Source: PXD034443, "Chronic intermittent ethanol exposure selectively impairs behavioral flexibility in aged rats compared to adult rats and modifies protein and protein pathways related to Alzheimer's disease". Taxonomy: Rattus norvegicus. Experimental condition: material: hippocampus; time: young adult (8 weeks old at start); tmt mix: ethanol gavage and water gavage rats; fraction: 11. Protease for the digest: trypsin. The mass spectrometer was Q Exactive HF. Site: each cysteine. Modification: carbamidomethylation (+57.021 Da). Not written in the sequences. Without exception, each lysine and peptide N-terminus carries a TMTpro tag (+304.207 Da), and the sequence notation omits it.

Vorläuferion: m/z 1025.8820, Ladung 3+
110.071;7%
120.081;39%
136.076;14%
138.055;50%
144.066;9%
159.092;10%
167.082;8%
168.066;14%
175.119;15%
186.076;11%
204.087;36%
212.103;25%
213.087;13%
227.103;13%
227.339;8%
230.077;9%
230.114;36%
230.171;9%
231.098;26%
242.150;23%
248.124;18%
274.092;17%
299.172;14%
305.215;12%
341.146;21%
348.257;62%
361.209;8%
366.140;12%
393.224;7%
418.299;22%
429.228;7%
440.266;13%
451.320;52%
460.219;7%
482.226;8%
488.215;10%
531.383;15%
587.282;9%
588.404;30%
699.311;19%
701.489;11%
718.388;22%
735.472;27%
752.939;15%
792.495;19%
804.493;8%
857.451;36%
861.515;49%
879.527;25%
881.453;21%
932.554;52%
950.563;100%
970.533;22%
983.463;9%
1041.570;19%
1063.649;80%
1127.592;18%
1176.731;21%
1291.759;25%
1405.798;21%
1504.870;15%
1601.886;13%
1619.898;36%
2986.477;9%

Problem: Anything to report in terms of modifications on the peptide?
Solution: No modification to report.

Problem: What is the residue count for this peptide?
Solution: The peptide has 27 residues.

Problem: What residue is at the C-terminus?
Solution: Residue: threonine (T).

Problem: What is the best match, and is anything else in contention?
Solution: LLGFGSALLDNVDPNPENFVGAGIIQT
Conf.: confident, 99%

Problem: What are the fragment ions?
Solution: 120.081 -> Imm-F, 212.103 -> int(PN), 213.087 -> int(DP), 227.103 -> int(PE), 230.077 -> int(DN), 230.114 -> y2-H2O, 231.098 -> y2-NH3, 242.150 -> int(IQ), 248.124 -> y2, 299.172 -> int(GAGI), 305.215 -> whole tag, 341.146 -> int(NPE), 361.209 -> y3, 418.299 -> b1, 488.215 -> int(PENF), 531.383 -> b2, 587.282 -> int(PENFV), 588.404 -> b3, 699.311 -> int(PNPENF), 735.472 -> b4, 792.495 -> b5, 861.515 -> b6-H2O, 879.527 -> b6, 932.554 -> b7-H2O, 950.563 -> b7, 1063.649 -> b8, 1176.731 -> b9, 1291.759 -> b10, 1405.798 -> b11, 1504.870 -> b12, 1601.886 -> b13-H2O, 1619.898 -> b13

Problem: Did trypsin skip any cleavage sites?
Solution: None.

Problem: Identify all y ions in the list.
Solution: y2 and y3.

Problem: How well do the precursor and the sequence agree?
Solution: The m/z calculates to 1025.8822, so the error is -0.2 ppm.

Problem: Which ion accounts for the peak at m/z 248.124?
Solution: m/z 248.124 is labelled y2, which refers to the last 2 residues (QT), charge 1+.